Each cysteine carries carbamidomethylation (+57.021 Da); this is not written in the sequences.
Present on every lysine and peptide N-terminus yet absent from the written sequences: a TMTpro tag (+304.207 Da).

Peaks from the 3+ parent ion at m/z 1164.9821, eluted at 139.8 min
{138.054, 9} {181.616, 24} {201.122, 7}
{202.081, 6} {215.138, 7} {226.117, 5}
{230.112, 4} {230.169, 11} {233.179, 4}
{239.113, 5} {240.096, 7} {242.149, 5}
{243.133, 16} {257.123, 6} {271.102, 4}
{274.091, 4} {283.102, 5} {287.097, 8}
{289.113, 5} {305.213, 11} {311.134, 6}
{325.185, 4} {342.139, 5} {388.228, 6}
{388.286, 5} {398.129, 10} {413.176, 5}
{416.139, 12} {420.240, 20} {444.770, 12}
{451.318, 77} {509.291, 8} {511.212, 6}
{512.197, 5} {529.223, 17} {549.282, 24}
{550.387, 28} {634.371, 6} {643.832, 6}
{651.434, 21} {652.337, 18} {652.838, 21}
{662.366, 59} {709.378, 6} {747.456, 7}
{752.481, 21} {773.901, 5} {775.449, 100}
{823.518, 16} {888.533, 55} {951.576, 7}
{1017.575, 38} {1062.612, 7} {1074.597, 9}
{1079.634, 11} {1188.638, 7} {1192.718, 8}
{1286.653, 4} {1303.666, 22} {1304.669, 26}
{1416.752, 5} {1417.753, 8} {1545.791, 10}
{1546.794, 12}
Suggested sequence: DELILEGNDIELVSNSAALIQQATTVK [99%]
PTMs: only the fixed ones; Elemental formula: C140[13C]14H260N34[15N]4O52; Calculated mass: 3491.9220 Da; Matched intensity: 76%; Backbone bonds with an ion: 19 of 26; Taxon: Homo sapiens; Observed mass: 3491.924 Da
Matched peaks:
{138.054, 9} [?] {181.616, 24} [?] {201.122, 7} [internal TV]
{202.081, 6} [internal SN] {215.138, 7} [internal EL-CO] {226.117, 5} [?]
{230.112, 4} [internal SAA] {230.169, 11} [?] {233.179, 4} [?]
{239.113, 5} [?] {240.096, 7} [?] {242.149, 5} [internal IQ]
{243.133, 16} [internal EL] {257.123, 6} [internal QQ] {271.102, 4} [internal SNS-H2O]
{274.091, 4} [?] {283.102, 5} [?] {287.097, 8} [internal GND]
{289.113, 5} [internal SNS] {305.213, 11} [whole tag] {311.134, 6} [?]
{325.185, 4} [?] {342.139, 5} [?] {388.228, 6} [?]
{388.286, 5} [?] {398.129, 10} [?] {413.176, 5} [?]
{416.139, 12} [internal EGND] {420.240, 20} [b1+] {444.770, 12} [?]
{451.318, 77} [y1+] {509.291, 8} [?] {511.212, 6} [?]
{512.197, 5} [?] {529.223, 17} [?] {549.282, 24} [b2+]
{550.387, 28} [y2+] {634.371, 6} [a3+] {643.832, 6} [?]
{651.434, 21} [y3+] {652.337, 18} [?] {652.838, 21} [?]
{662.366, 59} [b3+] {709.378, 6} [?] {747.456, 7} [a4+]
{752.481, 21} [y4+] {773.901, 5} [?] {775.449, 100} [b4+]
{823.518, 16} [y5+] {888.533, 55} [b5+] {951.576, 7} [y6+]
{1017.575, 38} [b6+] {1062.612, 7} [y7-NH3+] {1074.597, 9} [b7+]
{1079.634, 11} [y7+] {1188.638, 7} [b8+] {1192.718, 8} [y8+]
{1286.653, 4} [?] {1303.666, 22} [b9+] {1304.669, 26} [b9+ isotope]
{1416.752, 5} [b10+] {1417.753, 8} [b10+ isotope] {1545.791, 10} [b11+]
{1546.794, 12} [b11+ isotope]

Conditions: The sample was sourced from Homo sapiens. Recorded for this sample: strain: RPE1; material: cells; tmt mix: wild type and Cdh1 mutant, barasertib and untreated. For digestion, trypsin was used. Mass spectrometer: Orbitrap Eclipse. Fragmentation method: HCD.